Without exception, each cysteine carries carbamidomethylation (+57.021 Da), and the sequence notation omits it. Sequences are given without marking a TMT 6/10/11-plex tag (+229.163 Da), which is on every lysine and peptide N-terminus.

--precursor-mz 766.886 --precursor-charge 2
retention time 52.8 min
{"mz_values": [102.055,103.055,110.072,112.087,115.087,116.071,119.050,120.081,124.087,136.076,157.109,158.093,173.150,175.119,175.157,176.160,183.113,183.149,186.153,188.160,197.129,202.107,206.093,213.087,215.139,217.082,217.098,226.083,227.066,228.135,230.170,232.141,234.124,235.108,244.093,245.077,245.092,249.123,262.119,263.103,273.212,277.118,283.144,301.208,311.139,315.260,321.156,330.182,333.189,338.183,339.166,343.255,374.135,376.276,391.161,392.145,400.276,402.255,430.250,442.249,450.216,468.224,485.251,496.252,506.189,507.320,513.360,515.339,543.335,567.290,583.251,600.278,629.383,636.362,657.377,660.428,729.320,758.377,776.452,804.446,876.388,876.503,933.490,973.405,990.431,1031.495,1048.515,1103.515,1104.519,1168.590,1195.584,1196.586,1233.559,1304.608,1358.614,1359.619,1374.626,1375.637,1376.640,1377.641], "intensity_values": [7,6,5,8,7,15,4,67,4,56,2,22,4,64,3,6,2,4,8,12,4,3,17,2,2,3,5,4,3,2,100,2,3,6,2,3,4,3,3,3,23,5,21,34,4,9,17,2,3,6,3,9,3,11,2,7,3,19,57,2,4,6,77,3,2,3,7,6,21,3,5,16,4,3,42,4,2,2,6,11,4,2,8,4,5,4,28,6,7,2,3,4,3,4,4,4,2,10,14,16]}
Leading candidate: AELNFEDFYR (very strong)
Elemental formula: C68[13C]4H102N15[15N]O21; Calculated monoisotopic mass: 1531.7510 Da; Explained intensity: 76%; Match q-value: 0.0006; Source protein: Calcium uptake protein 3, mitochondrial (Micu3, Q9CTY5); Precursor neutral mass: 1531.757 Da; Stretches of unproven order: none
Fragment matches:
cleaved tag 230.170
y3 485.251
immonium F 120.081
y1 175.119
b2 430.250
immonium Y 136.076
b4 657.377
b1 301.208
b7 1048.515
a1 273.212
y1-NH3 158.093
b3 543.335
int(FY-CO) 283.144
a2 402.255
y2-NH3 321.156
y4 600.278
b5 804.446
immonium R-NH3 112.087
b6 933.490
y8 isotope 1104.519
immonium E 102.055
int(FED) 392.145
y8 1103.515
y2 338.183
a5 776.452
y3-NH3 468.224
int(DF-CO) 235.108
a3 515.339
int(FE) 277.118
y4-NH3 583.251
y7 990.431
a4 629.383
b7-NH3 1031.495
y7-NH3 973.405
b8 isotope 1196.586
int(FY) 311.139
y6 876.388
int(FED-H2O) 374.135
int(ED-H2O) 227.066
int(DF) 263.103
int(FE-CO) 249.123
b8 1195.584
int(NF-CO) 234.124
int(NF) 262.119
int(ED-CO) 217.082
int(ED) 245.077
prec-NH3^2 758.377
int(LN) 228.135
y1-H2O 157.109
int(NFE) 391.161
y5 729.320
int(NFED) 506.189

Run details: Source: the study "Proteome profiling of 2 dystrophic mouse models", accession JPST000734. Species: Mus musculus. Proteins were proteolysed with trypsin. Fragmentation by HCD; spectra measured on Q Exactive.